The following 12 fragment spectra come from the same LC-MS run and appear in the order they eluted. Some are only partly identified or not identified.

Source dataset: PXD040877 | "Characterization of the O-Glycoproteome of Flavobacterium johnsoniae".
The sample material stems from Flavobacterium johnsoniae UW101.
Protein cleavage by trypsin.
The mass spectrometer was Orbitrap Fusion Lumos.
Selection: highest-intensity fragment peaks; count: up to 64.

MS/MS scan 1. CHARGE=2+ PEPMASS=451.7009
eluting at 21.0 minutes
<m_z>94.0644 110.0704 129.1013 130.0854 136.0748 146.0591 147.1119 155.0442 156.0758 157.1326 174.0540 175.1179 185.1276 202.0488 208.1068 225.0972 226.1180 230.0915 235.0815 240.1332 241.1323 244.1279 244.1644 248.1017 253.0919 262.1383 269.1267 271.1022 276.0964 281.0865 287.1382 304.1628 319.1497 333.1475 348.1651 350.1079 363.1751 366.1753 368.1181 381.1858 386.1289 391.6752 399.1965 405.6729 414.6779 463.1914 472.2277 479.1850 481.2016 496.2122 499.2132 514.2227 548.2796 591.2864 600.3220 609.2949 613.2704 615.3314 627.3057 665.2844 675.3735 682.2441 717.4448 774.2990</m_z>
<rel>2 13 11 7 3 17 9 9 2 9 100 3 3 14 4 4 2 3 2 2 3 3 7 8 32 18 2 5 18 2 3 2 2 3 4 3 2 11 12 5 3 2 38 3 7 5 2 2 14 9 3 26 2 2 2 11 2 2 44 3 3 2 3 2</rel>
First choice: GW[+31.9898]LDHDK (high)
Observed mass: 901.387 Da; Order not fixed by the main ion series: G1-W2
Identified fragments:
m/z 627.3057: y5
m/z 399.1965: y3
m/z 514.2227: y4
m/z 262.1383: y2
m/z 276.0964: b2
m/z 481.2016: int(LDHD)
m/z 110.0704: H immonium
m/z 368.1181: int(DHD)
m/z 129.1013: y1-H2O
m/z 366.1753: int(LDH)
m/z 609.2949: y5-H2O
m/z 147.1119: y1
m/z 496.2122: y4-H2O
m/z 248.1017: a2
m/z 130.0854: y1-NH3
m/z 414.6779: y6-NH3++
m/z 381.1858: y3-H2O
m/z 244.1279: y2-H2O

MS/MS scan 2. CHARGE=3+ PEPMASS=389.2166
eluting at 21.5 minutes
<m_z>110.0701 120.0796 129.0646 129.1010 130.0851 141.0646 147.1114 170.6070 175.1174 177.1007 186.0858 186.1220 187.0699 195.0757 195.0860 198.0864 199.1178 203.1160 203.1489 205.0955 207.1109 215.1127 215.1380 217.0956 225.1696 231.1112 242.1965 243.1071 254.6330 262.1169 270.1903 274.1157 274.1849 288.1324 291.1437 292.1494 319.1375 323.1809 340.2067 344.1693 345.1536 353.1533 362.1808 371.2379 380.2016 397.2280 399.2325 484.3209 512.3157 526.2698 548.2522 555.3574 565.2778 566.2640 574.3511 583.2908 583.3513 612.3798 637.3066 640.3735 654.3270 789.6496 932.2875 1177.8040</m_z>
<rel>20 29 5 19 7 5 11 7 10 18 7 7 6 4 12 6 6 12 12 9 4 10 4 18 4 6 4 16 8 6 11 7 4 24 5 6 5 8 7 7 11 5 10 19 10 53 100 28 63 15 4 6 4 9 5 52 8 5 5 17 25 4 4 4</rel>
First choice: RLELAGEGHR[+28.0313] (high)
Observed mass: 1164.628 Da; Order not fixed by the main ion series: R1-L2
Identified fragments:
m/z 399.2325: b3
m/z 512.3157: b4
m/z 397.2280: y3
m/z 583.2908: y5
m/z 484.3209: a4
m/z 654.3270: y6
m/z 110.0701: H immonium
m/z 371.2379: a3
m/z 640.3735: b6
m/z 526.2698: y4
m/z 203.1489: y1
m/z 195.0860: int(GH)
m/z 270.1903: b2
m/z 380.2016: y3-NH3
m/z 566.2640: y5-NH3
m/z 583.3513: b5
m/z 323.1809: y2-NH3
m/z 254.6330: y4-H2O++
m/z 340.2067: y2
m/z 170.6070: y2++
m/z 186.1220: y1-NH3
m/z 199.1178: y3++
m/z 555.3574: a5
m/z 292.1494: y5++
m/z 187.0699: int(GE)
m/z 637.3066: y6-NH3
m/z 129.0646: int(AG)
m/z 612.3798: a6
m/z 565.2778: y5-H2O
m/z 242.1965: a2

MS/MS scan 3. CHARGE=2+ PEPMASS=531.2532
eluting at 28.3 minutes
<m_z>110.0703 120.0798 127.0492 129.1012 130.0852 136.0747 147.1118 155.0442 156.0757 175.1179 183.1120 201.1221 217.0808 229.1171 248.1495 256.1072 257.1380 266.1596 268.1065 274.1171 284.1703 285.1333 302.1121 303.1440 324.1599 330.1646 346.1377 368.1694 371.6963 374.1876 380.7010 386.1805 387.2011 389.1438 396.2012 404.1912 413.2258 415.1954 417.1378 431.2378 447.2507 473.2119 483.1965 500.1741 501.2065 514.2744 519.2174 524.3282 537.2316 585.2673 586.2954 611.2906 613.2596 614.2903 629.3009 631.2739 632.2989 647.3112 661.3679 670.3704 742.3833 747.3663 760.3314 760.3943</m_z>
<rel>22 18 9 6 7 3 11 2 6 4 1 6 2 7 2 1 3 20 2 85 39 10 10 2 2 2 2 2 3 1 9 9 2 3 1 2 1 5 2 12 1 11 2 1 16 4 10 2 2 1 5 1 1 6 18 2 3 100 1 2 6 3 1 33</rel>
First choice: D[-18.0106]GFIDTFHK (high)
Observed mass: 1060.492 Da; Order not fixed by the main ion series: D1-G2, D5-T6
Identified fragments:
m/z 647.3112: y5
m/z 274.1171: a3
m/z 284.1703: y2
m/z 760.3943: y6
m/z 110.0703: H immonium
m/z 266.1596: y2-H2O
m/z 629.3009: y5-H2O
m/z 120.0798: F immonium
m/z 501.2065: int(DTFH)
m/z 431.2378: y3
m/z 147.1118: y1
m/z 302.1121: b3
m/z 285.1333: int(FH)
m/z 380.7010: y6++
m/z 127.0492: a2
m/z 386.1805: int(TFH)
m/z 130.0852: y1-NH3
m/z 229.1171: int(ID)
m/z 201.1221: int(ID-CO)
m/z 129.1012: y1-H2O
m/z 742.3833: y6-H2O
m/z 415.1954: b4
m/z 514.2744: y4-H2O
m/z 257.1380: int(FH-CO)
m/z 371.6963: y6-H2O++
m/z 368.1694: int(TFH-H2O)
m/z 387.2011: a4
m/z 330.1646: int(IDT)
m/z 217.0808: int(DT)
m/z 155.0442: b2
m/z 631.2739: b6
m/z 324.1599: y5++
m/z 413.2258: y3-H2O
m/z 613.2596: b6-H2O
m/z 760.3314: b7-H2O

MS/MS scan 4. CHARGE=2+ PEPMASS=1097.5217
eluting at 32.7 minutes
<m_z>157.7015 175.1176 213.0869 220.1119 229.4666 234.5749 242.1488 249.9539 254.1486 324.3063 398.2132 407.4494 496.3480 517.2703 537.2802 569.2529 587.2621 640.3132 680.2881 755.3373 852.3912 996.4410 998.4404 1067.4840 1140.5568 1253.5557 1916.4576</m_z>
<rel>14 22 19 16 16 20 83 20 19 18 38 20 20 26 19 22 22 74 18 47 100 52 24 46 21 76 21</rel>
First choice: LQLNEETIWAGSPN[+0.9840]GNAHNK (high)
Observed mass: 2193.029 Da; Order not fixed by the main ion series: L1-Q2, L3-I8, G11-S12, G15-A17, H18-K20
Identified fragments:
m/z 852.3912: y8
m/z 242.1488: b2
m/z 1253.5557: y12
m/z 640.3132: y6
m/z 996.4410: y10
m/z 755.3373: y7
m/z 1067.4840: y11
m/z 398.2132: y3
m/z 213.0869: int(PN[+0.9840])

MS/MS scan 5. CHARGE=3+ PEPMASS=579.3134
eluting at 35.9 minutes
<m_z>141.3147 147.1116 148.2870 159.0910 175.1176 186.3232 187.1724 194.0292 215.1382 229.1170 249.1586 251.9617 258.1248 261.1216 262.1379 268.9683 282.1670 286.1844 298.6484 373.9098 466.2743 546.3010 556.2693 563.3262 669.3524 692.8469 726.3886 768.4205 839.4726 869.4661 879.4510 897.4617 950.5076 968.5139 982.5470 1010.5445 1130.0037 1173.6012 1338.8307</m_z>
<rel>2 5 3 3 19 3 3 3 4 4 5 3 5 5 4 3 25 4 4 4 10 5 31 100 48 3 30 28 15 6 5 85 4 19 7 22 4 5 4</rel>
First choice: [+42.0106]-ERLDLVELYPYKR (moderate)
Observed mass: 1734.918 Da
Identified fragments:
m/z 563.3262: y4
m/z 897.4617: b7
m/z 669.3524: b5
m/z 556.2693: b4
m/z 726.3886: y5
m/z 768.4205: b6
m/z 282.1670: y4++
m/z 1010.5445: b8
m/z 175.1176: y1
m/z 968.5139: y7
m/z 839.4726: y6
m/z 466.2743: y3
m/z 982.5470: a8
m/z 869.4661: a7
m/z 879.4510: b7-H2O
m/z 261.1216: int(YP)
m/z 546.3010: y4-NH3
m/z 1173.6012: b9
m/z 229.1170: int(LD)
m/z 950.5076: y7-H2O
m/z 286.1844: y2-NH3

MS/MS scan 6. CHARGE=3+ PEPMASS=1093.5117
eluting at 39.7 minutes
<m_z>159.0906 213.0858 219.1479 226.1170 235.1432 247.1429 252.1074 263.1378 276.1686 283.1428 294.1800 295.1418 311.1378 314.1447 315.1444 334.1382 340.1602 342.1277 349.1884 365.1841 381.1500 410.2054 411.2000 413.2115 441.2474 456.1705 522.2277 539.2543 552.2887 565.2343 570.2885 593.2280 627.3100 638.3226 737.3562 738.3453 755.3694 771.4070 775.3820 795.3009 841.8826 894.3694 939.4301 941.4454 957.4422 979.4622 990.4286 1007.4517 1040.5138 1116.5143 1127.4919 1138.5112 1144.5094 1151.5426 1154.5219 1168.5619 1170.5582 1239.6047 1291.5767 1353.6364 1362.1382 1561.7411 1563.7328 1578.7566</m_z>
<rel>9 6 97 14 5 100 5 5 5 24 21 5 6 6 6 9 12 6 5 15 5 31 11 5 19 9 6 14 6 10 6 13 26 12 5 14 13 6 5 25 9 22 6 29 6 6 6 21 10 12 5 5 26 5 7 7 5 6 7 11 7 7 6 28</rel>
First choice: FVYFPDENHW[+15.9949]VLHPQNAQVWQGEFFK (low); else FVYFPDENH[+15.9949]WVLHPQNAQVWQGEFFK (very low)
Observed mass: 3277.513 Da
Identified fragments (first sequence):
m/z 247.1429: b2
m/z 219.1479: a2
m/z 410.2054: b3
m/z 941.4454: y7
m/z 1578.7566: y13
m/z 627.3100: y5
m/z 795.3009: int(PDENHW[+15.9949])
m/z 283.1428: int(YF-CO)
m/z 294.1800: y2
m/z 441.2474: y3
m/z 539.2543: int(PQNAQ)
m/z 738.3453: y6-NH3
m/z 226.1170: int(PQ)
m/z 593.2280: int(PDENH)
m/z 755.3694: y6
m/z 340.1602: int(PQN)
m/z 638.3226: int(PQNAQV)
m/z 1040.5138: y8
m/z 159.0906: W immonium
m/z 456.1705: int(PDEN)
m/z 334.1382: int(GEF)
m/z 841.8826: b13-H2O++
m/z 1168.5619: y9
m/z 1561.7411: y13-NH3
m/z 213.0858: int(PD)
m/z 570.2885: y4
m/z 315.1444: int(WQ)
m/z 311.1378: int(YF)
m/z 1239.6047: y10
m/z 342.1277: int(PDE)
m/z 314.1447: int(QNA)
m/z 552.2887: int(HW[+15.9949]VL)
m/z 252.1074: int(NH)
m/z 276.1686: y2-H2O
m/z 263.1378: int(VY)
m/z 235.1432: int(VY-CO)
m/z 1151.5426: y9-NH3
m/z 381.1500: int(ENH)
m/z 295.1418: int(FF)
m/z 737.3562: y6-H2O
m/z 413.2115: int(NAQV)

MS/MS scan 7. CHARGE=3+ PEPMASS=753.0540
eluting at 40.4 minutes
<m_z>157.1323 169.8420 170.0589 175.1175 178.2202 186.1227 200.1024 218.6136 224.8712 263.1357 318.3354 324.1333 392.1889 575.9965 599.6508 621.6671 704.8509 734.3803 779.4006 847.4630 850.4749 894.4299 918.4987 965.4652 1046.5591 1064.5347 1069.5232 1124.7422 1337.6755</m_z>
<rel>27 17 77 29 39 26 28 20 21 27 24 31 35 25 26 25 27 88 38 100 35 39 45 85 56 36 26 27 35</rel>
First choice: HPLTDIGLAQFVADFEK[+57.0215]GNK (very low); else HPLTDIGLAQFVADFEKGNK[+57.0215] (very low)
Observed mass: 2256.140 Da
Identified fragments (first sequence):
m/z 847.4630: b8
m/z 734.3803: b7
m/z 965.4652: y8
m/z 1046.5591: b10
m/z 918.4987: b9
m/z 894.4299: y7
m/z 779.4006: y6
m/z 1064.5347: y9
m/z 200.1024: int(AQ)

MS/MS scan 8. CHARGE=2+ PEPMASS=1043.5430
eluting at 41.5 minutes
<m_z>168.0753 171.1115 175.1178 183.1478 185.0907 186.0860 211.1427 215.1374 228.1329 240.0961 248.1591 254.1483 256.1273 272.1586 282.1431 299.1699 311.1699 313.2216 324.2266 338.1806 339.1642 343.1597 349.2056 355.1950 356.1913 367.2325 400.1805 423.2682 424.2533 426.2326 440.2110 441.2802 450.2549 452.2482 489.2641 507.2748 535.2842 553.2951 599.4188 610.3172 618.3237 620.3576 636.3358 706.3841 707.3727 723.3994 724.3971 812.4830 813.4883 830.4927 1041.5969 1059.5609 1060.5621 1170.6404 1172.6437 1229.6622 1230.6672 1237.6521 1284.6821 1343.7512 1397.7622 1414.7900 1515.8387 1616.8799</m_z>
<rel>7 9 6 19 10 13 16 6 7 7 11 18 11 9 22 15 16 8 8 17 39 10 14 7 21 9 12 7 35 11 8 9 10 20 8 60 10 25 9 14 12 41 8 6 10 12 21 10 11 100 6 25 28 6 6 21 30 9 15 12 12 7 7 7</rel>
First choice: EQVANFINENNVDVILVR (high)
Observed mass: 2085.071 Da; Cleavage: one end was not made by the enzyme; Order not fixed by the main ion series: E1-F6, N10-D13, V14-V17
Identified fragments:
m/z 339.1642: b3-H2O
m/z 1284.6821: y11
m/z 1397.7622: y12
m/z 599.4188: y5
m/z 240.0961: b2-H2O
m/z 1170.6404: y10
m/z 175.1178: y1
m/z 1041.5969: y9

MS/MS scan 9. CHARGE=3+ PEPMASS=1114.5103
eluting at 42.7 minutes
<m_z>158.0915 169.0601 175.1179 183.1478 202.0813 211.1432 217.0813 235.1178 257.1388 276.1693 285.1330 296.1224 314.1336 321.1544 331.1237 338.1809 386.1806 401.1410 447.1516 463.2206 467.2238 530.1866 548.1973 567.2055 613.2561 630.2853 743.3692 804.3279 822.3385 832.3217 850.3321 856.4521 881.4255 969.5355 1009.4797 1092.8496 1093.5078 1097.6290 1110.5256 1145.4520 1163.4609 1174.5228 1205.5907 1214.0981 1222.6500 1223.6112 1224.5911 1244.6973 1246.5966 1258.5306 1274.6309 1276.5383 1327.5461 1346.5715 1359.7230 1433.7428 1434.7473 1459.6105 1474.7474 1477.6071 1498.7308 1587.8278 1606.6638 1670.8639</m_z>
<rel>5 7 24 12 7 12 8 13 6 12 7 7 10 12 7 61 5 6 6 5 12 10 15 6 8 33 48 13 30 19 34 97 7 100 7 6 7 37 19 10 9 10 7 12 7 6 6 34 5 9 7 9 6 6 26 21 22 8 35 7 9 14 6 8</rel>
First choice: EGYDTFHPSELSNEM[+15.9949]LDDFKIILYEYR via the M+1 peak (very high)
Observed mass: 3340.509 Da (M+1 peak); Order not fixed by the main ion series: E1-H7, P8-E10, S12-N13
Identified fragments:
m/z 969.5355: y7
m/z 856.4521: y6
m/z 338.1809: y2
m/z 743.3692: y5
m/z 1097.6290: y8
m/z 1474.7474: y11
m/z 1244.6973: y9
m/z 850.3321: b7
m/z 630.2853: y4
m/z 822.3385: a7
m/z 1359.7230: y10
m/z 175.1179: y1
m/z 832.3217: b7-H2O
m/z 548.1973: b5-H2O
m/z 1587.8278: y12
m/z 235.1178: int(HP)
m/z 276.1693: int(FK)
m/z 467.2238: y3
m/z 321.1544: y2-NH3
m/z 1145.4520: b10-H2O
m/z 314.1336: int(PSE)
m/z 1258.5306: b11-H2O
m/z 1163.4609: b10
m/z 1276.5383: b11
m/z 1670.8639: y13-CH4SO
m/z 217.0813: int(DT)
m/z 613.2561: y4-NH3
m/z 1459.6105: b13-H2O
m/z 285.1330: int(FH)
m/z 331.1237: int(SNE)
m/z 202.0813: int(SN)
m/z 1477.6071: b13
m/z 296.1224: int(PSE-H2O)
m/z 169.0601: b2-H2O
m/z 1092.8496: precursor-CH4SO+++
m/z 1606.6638: b14
m/z 447.1516: b4-H2O
m/z 257.1388: int(FH-CO)
m/z 386.1806: int(TFH)
m/z 158.0915: y1-NH3

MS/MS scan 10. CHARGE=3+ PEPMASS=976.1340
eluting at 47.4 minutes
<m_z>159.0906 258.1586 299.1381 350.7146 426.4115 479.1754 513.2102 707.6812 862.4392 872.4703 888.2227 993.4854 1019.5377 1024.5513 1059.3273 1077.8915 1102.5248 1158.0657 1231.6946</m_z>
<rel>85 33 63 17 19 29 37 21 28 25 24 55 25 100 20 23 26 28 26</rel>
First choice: YYWVITDFDIARDEN[+0.9840]GVIVNYFGR (low)
Observed mass: 2925.380 Da
Identified fragments:
m/z 1024.5513: y9
m/z 159.0906: W immonium
m/z 299.1381: a2
m/z 993.4854: y17++
m/z 513.2102: b3
m/z 479.1754: int(TDFD)
m/z 1158.0657: y20++
m/z 862.4392: y15++

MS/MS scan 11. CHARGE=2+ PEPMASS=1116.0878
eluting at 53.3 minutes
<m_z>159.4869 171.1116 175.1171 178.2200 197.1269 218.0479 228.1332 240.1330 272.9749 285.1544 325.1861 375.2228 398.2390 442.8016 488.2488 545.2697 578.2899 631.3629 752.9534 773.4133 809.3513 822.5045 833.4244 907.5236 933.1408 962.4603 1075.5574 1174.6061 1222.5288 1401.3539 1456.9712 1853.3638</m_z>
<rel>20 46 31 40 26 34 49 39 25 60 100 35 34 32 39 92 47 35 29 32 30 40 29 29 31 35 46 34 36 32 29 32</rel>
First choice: GLNLGEAAAFLVLESDE[+14.0157]IVEK (low)
Observed mass: 2230.161 Da
Identified fragments:
m/z 285.1544: b3
m/z 171.1116: b2
m/z 1075.5574: y9
m/z 375.2228: y3
m/z 631.3629: y5
m/z 962.4603: y8
m/z 1174.6061: y10
m/z 398.2390: b4
m/z 833.4244: y7

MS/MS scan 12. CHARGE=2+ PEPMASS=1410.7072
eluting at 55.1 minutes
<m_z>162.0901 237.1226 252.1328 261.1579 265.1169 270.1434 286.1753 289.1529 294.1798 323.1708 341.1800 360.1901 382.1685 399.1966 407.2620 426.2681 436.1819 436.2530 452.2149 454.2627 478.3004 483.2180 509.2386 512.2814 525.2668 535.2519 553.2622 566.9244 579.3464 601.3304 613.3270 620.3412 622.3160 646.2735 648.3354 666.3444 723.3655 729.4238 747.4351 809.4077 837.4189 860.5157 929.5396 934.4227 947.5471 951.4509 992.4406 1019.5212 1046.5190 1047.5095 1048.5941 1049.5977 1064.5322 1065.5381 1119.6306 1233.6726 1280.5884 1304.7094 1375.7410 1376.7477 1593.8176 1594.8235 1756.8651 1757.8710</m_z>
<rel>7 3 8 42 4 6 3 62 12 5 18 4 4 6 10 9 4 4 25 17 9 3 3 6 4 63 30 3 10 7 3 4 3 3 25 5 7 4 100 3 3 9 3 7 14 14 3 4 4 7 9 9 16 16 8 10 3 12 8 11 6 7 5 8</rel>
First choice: [+26.0157]-VYYTIGNNIYSMAANATSLPATALFK (high)
Observed mass: 2819.400 Da; Order not fixed by the main ion series: V1-Y2, S11-M12, P20-A21, F25-K26
Identified fragments:
m/z 747.4351: y7
m/z 535.2519: b4-H2O
m/z 289.1529: b2
m/z 261.1579: a2
m/z 553.2622: b4
m/z 452.2149: b3
m/z 648.3354: b5-H2O
m/z 341.1800: int(PATA)
m/z 454.2627: int(PATAL)
m/z 1065.5381: b9 isotope
m/z 1064.5322: b9
m/z 947.5471: y9
m/z 951.4509: b8
m/z 1304.7094: y13
m/z 294.1798: y2
m/z 1376.7477: y14 isotope
m/z 579.3464: y5
m/z 407.2620: y3
m/z 1233.6726: y12
m/z 1049.5977: y10 isotope
m/z 1048.5941: y10
m/z 860.5157: y8
m/z 478.3004: y4
m/z 1375.7410: y14
m/z 1119.6306: y11
m/z 252.1328: int(PAT-H2O)
m/z 1757.8710: y17 isotope
m/z 1594.8235: y16 isotope
m/z 723.3655: b6
m/z 601.3304: int(PATALF)
m/z 934.4227: b8-NH3
m/z 1047.5095: b9-NH3
m/z 270.1434: int(PAT)
m/z 399.1966: int(IGNN)
m/z 1593.8176: y16
m/z 666.3444: b5
m/z 1756.8651: y17
m/z 525.2668: a4
m/z 1046.5190: b9-H2O
m/z 729.4238: y7-H2O
m/z 265.1169: int(YT)
m/z 286.1753: int(TAL)
m/z 237.1226: int(YT-CO)
m/z 929.5396: y9-H2O